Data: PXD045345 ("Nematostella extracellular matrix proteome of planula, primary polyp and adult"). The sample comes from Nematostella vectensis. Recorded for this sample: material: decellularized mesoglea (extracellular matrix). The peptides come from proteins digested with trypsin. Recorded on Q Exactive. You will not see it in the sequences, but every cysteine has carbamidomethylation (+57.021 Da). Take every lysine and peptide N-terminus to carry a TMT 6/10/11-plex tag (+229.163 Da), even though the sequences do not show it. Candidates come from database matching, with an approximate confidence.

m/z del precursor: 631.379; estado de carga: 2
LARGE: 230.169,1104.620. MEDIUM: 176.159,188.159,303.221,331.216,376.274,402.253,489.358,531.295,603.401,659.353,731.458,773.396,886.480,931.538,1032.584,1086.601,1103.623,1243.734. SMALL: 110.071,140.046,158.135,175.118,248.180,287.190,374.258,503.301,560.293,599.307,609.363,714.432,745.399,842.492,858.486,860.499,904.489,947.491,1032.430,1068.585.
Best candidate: TAEQNLK
ID confidence: 0.99
Molecular formula: C49[13C]8H98N12[15N]2O17; Theoretical neutral mass: 1260.7443 Da; Explained intensity: 54%; Taxon: Nematostella vectensis
Fragment annotation: 230.169: cleaved tag, 303.221: a1, 331.216: b1, 374.258: a2, 376.274: y1, 402.253: b2, 489.358: y2, 503.301: a3, 531.295: b3, 603.401: y3, 659.353: b4, 714.432: y4-NH3, 731.458: y4, 745.399: a5, 773.396: b5, 842.492: y5-H2O, 858.486: a6, 860.499: y5, 886.480: b6, 931.538: y6